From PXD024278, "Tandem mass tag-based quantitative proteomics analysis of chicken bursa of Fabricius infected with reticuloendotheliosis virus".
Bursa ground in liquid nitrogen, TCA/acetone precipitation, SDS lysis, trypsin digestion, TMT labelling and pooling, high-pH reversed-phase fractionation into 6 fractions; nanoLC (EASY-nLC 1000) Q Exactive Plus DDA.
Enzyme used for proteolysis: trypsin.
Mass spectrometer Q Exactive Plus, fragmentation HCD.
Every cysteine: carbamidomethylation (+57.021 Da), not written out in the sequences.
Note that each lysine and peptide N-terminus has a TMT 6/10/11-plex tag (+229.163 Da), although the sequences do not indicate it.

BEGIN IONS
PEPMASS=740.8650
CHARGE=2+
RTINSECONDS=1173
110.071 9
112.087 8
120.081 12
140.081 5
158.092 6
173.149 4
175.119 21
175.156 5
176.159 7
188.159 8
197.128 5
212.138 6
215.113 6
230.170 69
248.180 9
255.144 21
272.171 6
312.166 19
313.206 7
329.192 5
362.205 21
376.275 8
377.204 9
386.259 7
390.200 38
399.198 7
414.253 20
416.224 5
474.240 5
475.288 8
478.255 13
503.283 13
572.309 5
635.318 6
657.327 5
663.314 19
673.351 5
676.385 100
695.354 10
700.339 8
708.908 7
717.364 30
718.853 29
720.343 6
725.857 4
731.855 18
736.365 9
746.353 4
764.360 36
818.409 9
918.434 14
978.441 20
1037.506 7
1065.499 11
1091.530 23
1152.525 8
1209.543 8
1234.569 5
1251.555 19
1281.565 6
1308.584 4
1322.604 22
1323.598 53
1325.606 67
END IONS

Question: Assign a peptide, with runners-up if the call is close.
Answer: CLCTPGFSGPR
How sure: confident

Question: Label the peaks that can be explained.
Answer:
112.09	R-17 immonium
120.08	F immonium
158.09	y1-17
175.12	y1
230.17	tag ion
255.14	y2-17
272.17	y2
312.17	y3-17
329.19	y3
362.21	a1
390.20	b1
399.20	y4-17
416.22	y4
475.29	a2
503.28	b2
635.32	a3
663.31	b3
700.34	y7-17
717.36	y7
731.86	precursor-18^2
736.37	a4
746.35	b4-18
764.36	b4
818.41	y8
918.43	b6
978.44	y9
1037.51	a7
1065.50	b7
1091.53	y10
1152.53	b8